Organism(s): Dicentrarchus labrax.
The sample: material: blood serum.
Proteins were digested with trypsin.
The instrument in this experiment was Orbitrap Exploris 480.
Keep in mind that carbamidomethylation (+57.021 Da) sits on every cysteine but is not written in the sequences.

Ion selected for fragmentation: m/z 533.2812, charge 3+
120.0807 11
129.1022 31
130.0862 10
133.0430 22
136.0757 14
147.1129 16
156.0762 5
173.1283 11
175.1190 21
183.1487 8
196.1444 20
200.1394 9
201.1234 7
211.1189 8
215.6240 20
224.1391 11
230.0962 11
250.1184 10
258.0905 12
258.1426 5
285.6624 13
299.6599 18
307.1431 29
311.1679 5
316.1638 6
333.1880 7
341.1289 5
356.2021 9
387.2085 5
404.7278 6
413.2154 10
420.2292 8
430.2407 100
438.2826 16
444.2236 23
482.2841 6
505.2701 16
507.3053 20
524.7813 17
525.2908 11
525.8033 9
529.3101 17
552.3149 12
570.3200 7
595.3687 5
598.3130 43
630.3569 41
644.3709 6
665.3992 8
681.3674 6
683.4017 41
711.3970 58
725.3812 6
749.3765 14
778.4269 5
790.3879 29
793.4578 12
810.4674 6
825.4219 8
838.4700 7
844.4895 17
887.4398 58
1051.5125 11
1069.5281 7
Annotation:
y4 430.2407
b6 711.3970
y8 887.4398
b5 598.3130
a6 683.4017
y6 630.3569
y7 790.3879
y8++ 444.2236
immonium C(cam) 133.0430
y1 175.1190
y4++ 215.6240
b5++ 299.6599
y5 529.3101
b4 438.2826
int(PC) 258.0905
int(TV-CO) 173.1283
int(PC-CO) 230.0962
b9-H2O 1051.5125
y4-NH3 413.2154
b6++ 356.2021
b2-NH3 211.1189
a5 570.3200
y3 333.1880
b9 1069.5281
int(TV) 201.1234
b7++ 404.7278
y3-NH3 316.1638
int(ICL) 387.2085
ID: ARPICLPCTVPASR
Estimated probability: 0.99
Calculated monoisotopic mass: 1596.8229 Da | Error: -0.7 ppm | Explained intensity: 61% | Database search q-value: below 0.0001 | Protein: C3/C5 convertase (si:ch1073-280e3.1, A0A8C4IF69) | Species: Dicentrarchus labrax | Measured neutral mass: 1596.822 Da